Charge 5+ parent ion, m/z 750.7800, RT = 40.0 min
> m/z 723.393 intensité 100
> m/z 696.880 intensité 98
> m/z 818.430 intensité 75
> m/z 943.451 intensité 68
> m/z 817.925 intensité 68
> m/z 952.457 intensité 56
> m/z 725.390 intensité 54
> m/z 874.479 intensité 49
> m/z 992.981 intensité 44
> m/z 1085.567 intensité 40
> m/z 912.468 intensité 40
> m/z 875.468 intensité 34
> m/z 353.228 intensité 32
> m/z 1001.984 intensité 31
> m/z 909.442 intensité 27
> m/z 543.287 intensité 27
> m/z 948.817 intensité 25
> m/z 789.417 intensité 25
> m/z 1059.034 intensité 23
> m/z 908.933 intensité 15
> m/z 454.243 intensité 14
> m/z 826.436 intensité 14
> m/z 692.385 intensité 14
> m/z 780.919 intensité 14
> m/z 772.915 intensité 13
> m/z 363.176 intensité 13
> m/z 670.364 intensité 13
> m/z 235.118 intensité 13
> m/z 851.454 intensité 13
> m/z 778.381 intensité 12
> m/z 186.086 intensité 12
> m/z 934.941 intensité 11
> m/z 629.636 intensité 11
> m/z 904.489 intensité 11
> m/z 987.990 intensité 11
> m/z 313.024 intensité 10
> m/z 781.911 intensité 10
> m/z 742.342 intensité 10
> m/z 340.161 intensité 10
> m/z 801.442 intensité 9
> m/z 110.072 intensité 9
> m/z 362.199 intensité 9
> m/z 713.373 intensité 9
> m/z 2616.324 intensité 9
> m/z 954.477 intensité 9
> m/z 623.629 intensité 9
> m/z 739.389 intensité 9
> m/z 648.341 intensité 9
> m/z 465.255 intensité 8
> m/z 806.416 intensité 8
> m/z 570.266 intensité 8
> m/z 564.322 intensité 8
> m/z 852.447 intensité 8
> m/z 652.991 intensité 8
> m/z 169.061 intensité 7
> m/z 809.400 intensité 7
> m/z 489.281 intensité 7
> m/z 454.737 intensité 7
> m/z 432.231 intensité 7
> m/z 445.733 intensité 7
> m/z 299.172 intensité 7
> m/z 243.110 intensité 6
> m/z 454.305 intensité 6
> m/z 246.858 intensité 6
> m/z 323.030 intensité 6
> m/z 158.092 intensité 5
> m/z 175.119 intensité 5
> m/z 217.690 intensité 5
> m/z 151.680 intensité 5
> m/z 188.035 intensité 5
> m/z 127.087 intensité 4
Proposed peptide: RPVPGGQNTGGSQLHSENSVIGQGPPLPHQPPPAWR [0.90]
Modifications: none | Molecular formula: C164H253N53O49 | Intensity explained: 73% | Order taken from the database: R1-V3, P4-G6, G10-N18, P26-L27, P28-H29, A34-W35
Peaks accounted for:
imm H: 110.072
y1-NH3: 158.092
y1: 175.119
internal GQ: 186.086
internal PH: 235.118
internal QN: 243.110
internal IGQ: 299.172
internal PGGQ: 340.161
b3: 353.228
y6^2: 362.199
internal PHQ: 363.176
y3: 432.231
b9-NH3^2: 445.733
b9^2: 454.243
y9^2: 543.287
b6: 564.322
y11^2: 648.341
internal PPLPHQ: 670.364
b7: 692.385
y12^2: 696.880
y6: 723.393
y13^2: 725.390
b16-H2O^2: 778.381
y14-NH3^2: 780.919
y14^2: 789.417
b8: 806.416
y15^2: 817.925
y15^2+i: 818.430
y7: 851.454
y16^2: 874.479
b18^2: 908.933
b18^2+i: 909.442
b19-H2O^2: 943.451
b19^2: 952.457
b20-H2O^2: 992.981
b20^2: 1001.984
y9: 1085.567

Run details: Derived from Homo sapiens. Fragmentation technique: HCD.